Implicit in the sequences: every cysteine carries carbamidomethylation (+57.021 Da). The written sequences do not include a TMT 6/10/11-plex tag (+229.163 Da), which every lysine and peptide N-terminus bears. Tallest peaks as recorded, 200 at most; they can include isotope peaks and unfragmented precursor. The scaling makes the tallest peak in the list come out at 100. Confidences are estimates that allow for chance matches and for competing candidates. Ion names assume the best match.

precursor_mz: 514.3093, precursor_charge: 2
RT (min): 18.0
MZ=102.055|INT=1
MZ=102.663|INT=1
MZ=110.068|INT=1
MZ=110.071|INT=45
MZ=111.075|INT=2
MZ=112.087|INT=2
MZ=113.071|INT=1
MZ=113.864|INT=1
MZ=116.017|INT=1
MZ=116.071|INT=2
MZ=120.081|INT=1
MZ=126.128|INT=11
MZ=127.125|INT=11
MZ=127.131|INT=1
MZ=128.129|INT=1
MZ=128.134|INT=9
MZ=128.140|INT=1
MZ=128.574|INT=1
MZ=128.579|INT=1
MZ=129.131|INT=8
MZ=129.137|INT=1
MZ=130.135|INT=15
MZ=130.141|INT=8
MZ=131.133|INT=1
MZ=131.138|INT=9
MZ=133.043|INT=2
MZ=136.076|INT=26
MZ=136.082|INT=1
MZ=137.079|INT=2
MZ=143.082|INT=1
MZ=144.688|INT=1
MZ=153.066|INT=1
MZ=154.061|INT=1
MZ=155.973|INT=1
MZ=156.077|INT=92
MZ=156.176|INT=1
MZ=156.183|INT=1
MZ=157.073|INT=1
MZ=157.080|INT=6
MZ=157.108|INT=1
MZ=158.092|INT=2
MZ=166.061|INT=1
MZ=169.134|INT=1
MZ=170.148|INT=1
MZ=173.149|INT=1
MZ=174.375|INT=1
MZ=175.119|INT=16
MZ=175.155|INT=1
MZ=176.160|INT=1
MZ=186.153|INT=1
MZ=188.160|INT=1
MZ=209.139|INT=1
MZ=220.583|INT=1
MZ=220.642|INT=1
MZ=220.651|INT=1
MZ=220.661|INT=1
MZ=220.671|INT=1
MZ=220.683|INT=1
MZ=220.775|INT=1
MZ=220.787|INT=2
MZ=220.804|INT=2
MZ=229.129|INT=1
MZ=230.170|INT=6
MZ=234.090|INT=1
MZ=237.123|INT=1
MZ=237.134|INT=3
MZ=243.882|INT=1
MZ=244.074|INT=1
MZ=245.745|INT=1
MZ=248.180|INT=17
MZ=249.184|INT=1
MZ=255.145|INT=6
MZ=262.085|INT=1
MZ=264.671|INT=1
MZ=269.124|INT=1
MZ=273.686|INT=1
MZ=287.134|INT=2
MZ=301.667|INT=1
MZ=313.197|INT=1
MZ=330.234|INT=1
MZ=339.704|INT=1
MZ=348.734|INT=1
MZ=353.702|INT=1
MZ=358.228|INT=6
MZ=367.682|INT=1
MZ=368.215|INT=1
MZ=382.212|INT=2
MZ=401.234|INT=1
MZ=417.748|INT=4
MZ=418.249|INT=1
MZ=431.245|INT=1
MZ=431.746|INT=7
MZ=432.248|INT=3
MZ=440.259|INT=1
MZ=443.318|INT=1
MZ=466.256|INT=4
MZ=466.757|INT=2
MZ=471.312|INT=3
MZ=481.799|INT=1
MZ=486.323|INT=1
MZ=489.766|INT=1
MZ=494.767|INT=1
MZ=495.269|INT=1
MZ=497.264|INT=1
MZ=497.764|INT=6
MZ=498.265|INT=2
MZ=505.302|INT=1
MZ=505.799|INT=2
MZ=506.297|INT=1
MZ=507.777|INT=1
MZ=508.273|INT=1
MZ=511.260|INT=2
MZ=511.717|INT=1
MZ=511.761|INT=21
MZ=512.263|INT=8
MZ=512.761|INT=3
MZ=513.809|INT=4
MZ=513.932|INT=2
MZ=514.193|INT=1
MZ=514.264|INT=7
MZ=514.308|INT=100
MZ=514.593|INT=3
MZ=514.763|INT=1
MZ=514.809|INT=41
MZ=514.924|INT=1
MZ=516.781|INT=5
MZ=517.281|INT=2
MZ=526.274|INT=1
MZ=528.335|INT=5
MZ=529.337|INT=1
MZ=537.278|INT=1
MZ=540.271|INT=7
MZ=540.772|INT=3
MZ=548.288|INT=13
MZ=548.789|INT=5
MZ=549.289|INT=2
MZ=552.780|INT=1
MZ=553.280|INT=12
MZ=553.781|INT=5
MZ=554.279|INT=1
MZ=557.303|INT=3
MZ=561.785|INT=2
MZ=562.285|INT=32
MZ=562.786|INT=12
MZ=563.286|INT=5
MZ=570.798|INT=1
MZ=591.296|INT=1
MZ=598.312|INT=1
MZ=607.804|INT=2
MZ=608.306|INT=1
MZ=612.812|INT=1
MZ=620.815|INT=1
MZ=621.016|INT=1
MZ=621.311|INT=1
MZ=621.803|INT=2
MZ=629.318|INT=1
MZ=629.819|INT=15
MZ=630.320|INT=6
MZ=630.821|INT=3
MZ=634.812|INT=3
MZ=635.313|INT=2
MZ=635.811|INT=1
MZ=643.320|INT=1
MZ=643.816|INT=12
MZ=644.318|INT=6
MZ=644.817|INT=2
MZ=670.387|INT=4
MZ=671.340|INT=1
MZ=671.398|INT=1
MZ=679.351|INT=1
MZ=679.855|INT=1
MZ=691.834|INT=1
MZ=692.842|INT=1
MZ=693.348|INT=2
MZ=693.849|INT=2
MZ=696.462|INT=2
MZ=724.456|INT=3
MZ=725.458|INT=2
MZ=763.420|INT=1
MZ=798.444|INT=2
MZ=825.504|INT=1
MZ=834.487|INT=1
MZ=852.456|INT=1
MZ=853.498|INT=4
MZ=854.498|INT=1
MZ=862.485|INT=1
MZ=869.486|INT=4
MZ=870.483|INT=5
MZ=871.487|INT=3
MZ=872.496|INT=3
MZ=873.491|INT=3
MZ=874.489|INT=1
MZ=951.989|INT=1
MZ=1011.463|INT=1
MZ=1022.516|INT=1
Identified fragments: 102.055: immonium E; 112.087: immonium R-NH3; 126.128: reporter ion; 127.125: reporter ion; 127.131: reporter ion; 128.129: reporter ion; 128.134: reporter ion; 128.140: reporter ion; 129.131: reporter ion; 129.137: reporter ion; 130.135: reporter ion; 130.141: reporter ion; 131.133: reporter ion; 131.138: reporter ion; 157.108: y1-H2O; 158.092: y1-NH3; 175.119: y1; 230.170: cleaved tag; 287.134: y2-NH3; 330.234: a1; 358.228: b1; 443.318: a2; 471.312: b2; 505.302: p-H2O²⁺; 505.799: p-NH3²⁺; 506.297: p-NH3²⁺ isotope; 514.308: p²⁺; 514.809: p²⁺ isotope; 528.335: b3; 529.337: b3 isotope; 557.303: y5; 670.387: y6; 696.462: a5; 724.456: b5; 725.458: b5 isotope; 825.504: a6; 853.498: b6; 854.498: b6 isotope
Putative IDs:
* QLGPVER - strong, 90%
Modifications: only the fixed ones
Calculated mass: 1026.6025 Da
Mass error: +1.5 ppm
Matched intensity: 34%
Protein: FAD-binding protein (DQK91_00165, A0A6P1ZKQ7)
Residues: 437-443
Protein's organism: Oceanidesulfovibrio marinus
Precursor neutral mass: 1026.604 Da
Stretches of unproven order: P4-V5

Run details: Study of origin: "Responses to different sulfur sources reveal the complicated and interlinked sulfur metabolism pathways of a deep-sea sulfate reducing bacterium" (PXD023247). Species of origin: Oceanidesulfovibrio marinus. Recorded for this sample: run type: fraction series; strain: CS1; material: cells. Proteolysis: trypsin. Instrument = Q Exactive Plus; fragmentation = HCD.